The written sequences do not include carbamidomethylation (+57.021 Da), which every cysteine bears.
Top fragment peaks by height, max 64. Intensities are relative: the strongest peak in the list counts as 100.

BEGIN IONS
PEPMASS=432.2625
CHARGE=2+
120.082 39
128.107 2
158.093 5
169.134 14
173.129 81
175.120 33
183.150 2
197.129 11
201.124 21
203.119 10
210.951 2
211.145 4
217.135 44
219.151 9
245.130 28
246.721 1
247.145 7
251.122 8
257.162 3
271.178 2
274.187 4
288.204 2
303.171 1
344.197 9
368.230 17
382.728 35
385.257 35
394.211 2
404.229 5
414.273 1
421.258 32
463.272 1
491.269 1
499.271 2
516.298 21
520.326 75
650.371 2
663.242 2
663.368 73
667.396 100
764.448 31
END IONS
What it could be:
  VPFVFVR [99%]
Modified residues: none
Chemical formula: C44H66N10O8
Calculated monoisotopic mass: 862.5065 Da
Matched intensity: 63%
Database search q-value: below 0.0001
Observed mass: 862.510 Da
Order taken from the database: none
Annotation: 175.120 y(1); 274.187 y(2); 421.258 y(3); 520.326 y(4); 667.396 y(5); 764.448 y(6); 382.728 y(6)^2; 197.129 b(2); 344.197 b(3); 158.093 y(1)-NH3; 257.162 y(2)-NH3; 404.229 y(3)-NH3; 650.371 y(5)-NH3; 169.134 a(2); 217.135 PF-CO internal; 219.151 FV-CO internal; 245.130 PF internal; 247.145 FV internal; 394.211 FVF internal; 491.269 PFVF internal; 120.082 imm(F)

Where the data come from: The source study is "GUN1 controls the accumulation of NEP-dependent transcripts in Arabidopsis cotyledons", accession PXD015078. The material is from Arabidopsis thaliana. Experimental condition: strain: Col-0; genotype: wild type; material: seedlings (cotyledons); treatment: none (no lincomycin); time: 6 days after sowing; extract: soluble protein fraction. Protein digestion was performed with trypsin. The peptides were measured on Q Exactive.